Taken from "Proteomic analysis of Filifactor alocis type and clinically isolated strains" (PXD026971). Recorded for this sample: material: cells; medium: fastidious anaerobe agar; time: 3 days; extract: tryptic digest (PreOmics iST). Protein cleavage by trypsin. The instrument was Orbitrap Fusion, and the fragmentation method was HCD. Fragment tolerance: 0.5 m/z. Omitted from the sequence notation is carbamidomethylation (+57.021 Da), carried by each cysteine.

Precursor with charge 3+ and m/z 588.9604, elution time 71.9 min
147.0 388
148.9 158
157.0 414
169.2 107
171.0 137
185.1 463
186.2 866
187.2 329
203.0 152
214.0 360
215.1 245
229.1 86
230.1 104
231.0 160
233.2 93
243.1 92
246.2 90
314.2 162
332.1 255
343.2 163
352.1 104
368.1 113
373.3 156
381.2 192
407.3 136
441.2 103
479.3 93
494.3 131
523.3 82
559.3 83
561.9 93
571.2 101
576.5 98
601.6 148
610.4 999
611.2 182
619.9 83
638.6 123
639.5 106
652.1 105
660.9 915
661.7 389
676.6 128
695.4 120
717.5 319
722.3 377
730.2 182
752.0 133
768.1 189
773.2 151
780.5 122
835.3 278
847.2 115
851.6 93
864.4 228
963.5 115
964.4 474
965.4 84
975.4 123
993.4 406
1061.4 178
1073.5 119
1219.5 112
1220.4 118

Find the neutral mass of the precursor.
The value is 1763.859 Da, the product of (m/z − 1.00728) and 3.

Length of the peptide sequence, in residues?
Length: 15 residues.

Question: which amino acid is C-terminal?
K, that is, lysine.

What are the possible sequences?
DDTITPSFDREDILK [confident, 99%]

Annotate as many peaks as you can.
147.0 -> y1 | 373.3 -> y3 | 561.9 -> y9++ | 1219.5 -> y10 | 610.4 -> y10++ | 407.3 -> y10+++ | 660.9 -> y11++ | 717.5 -> y12++ | 768.1 -> y13++ | 231.0 -> b2 | 332.1 -> b3 | 730.2 -> b7 | 243.1 -> y2-NH3 | 203.0 -> a2

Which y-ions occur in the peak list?
y1, y3, y9, y10, y11, y12 and y13.

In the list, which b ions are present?
b2, b3 and b7.

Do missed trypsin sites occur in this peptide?
1, C-terminal to R10.

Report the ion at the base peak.
The annotation at m/z 610.4 is y10++, which stands for the last 10 residues (PSFDREDILK), charge 2+.